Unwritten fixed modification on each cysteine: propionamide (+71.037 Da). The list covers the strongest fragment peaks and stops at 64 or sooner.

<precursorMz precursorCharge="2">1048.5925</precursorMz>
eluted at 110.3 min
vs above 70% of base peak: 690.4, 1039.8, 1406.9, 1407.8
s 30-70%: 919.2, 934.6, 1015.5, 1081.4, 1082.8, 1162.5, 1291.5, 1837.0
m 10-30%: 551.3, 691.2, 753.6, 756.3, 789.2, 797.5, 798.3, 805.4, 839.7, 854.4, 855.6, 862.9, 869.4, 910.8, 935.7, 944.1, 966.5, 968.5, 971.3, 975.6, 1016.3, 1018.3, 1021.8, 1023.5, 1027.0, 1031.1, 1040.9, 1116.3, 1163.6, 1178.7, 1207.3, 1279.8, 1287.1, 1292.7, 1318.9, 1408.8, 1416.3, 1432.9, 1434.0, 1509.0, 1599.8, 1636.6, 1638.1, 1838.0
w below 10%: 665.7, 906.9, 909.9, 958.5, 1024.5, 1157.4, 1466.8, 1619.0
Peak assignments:
690.4 y6
805.4 y7 +D
1015.5 y9 +PL
1162.5 y10 +F
1432.9 y12 +NR
551.3 b6
934.6 b9 +INR
1178.7 b11 +FP
1406.9 b13 +LD
1837.0 b17
919.2 b17++
975.6 b18++ +L
1039.8 p-H2O++
935.7 b9 13C
1016.3 y9 13C
1163.6 y10 13C
1407.8 b13 13C
1434.0 y12 13C
1838.0 b17 13C
Potential peptides:
#1 LPAVVAINRFPLDTEAELK	0.99
Modifications: none; Chemical formula: C96H158N24O28; Calculated monoisotopic mass: 2095.1677 Da; Error: +1.3 ppm; Share of listed intensity explained: 50%; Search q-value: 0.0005; Source protein: Formate--tetrahydrofolate ligase (fhs, A0A4P9C900); Species: Eubacterium maltosivorans

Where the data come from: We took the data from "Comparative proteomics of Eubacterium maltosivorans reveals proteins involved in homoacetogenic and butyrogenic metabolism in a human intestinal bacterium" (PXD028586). Sample organism: Eubacterium maltosivorans. Sample details: material: cells; time: late exponential phase. The enzyme used for digestion was trypsin. Instrument: LTQ Orbitrap; fragmentation: CID. Fragment m/z values are accurate only to about 0.5.